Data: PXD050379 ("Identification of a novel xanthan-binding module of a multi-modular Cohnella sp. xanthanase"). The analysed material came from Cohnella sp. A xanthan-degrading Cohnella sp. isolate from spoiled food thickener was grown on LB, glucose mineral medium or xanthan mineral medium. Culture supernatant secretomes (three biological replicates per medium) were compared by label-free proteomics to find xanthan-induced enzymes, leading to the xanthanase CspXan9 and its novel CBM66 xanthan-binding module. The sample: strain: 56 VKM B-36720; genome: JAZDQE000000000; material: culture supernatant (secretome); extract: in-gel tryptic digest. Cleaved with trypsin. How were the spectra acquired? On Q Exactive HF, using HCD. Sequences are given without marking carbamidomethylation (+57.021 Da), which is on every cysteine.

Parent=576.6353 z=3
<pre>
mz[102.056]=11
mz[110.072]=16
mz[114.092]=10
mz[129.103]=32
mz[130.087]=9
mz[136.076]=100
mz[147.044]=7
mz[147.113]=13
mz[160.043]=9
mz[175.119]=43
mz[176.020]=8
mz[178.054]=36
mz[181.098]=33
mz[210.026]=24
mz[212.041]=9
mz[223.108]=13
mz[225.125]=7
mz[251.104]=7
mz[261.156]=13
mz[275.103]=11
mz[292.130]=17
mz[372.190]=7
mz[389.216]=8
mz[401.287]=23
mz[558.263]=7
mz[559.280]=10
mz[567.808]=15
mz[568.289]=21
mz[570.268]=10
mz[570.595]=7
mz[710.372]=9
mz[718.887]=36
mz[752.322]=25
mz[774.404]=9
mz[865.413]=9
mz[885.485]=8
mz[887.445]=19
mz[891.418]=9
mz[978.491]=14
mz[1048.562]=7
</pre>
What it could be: {"YQGGNNAGHTILIQNK": "90%"}
Modified residues: none
Calculated monoisotopic mass: 1726.8751 Da
Bond coverage: 4 of 15
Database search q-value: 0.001
Protein match: Adenylosuccinate synthetase (purA, A0ABT6TRT8)
Observed mass: 1726.884 Da
Residues whose order the peaks leave open: Y1-Q2, G3-I13
Identified fragments: 147.11 [y1] | 261.16 [y2] | 389.22 [y3] | 718.89 [y14 2+] | 292.13 [b2] | 129.10 [y1-H2O] | 130.09 [y1-NH3] | 372.19 [y3-NH3] | 710.37 [y14-NH3 2+] | 774.40 [y15-NH3 2+] | 275.10 [b2-NH3] | 110.07 [immonium H] | 136.08 [immonium Y]